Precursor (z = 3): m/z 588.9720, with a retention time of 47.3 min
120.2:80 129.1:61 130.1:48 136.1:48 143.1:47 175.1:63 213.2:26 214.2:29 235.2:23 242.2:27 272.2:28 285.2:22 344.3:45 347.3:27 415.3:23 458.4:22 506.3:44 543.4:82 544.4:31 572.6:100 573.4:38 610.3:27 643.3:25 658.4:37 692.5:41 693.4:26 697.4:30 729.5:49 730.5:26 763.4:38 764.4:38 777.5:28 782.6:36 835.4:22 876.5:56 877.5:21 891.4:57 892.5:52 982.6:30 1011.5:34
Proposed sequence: AAAATETSSVFADPVISK - 90%
Mods: none | Theoretical neutral mass: 1763.8941 Da | Precursor error: +0.0 ppm | Backbone bonds with an ion: 8 of 17 | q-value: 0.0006 | Residues whose order the peaks leave open: T5-V10, P14-V15, I16-K18
Peaks accounted for:
543.4 y(5)
120.2 F immonium
129.1 y(1)-18
876.5 y(8)
729.5 y(7)
143.1 b(2)
658.4 y(6)
544.4 y(5) M+1
214.2 b(3)
272.2 y(5)(2+)
347.3 y(3)
730.5 y(7) M+1
285.2 b(4)
877.5 y(8) M+1

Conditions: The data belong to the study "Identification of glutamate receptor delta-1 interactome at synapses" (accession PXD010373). Sampled organism(s): Mus musculus. Enzymatic digestion was performed using trypsin. Instrument: Orbitrap Fusion Lumos (fragmentation by HCD). Expect fragment mass errors of up to 0.5 m/z.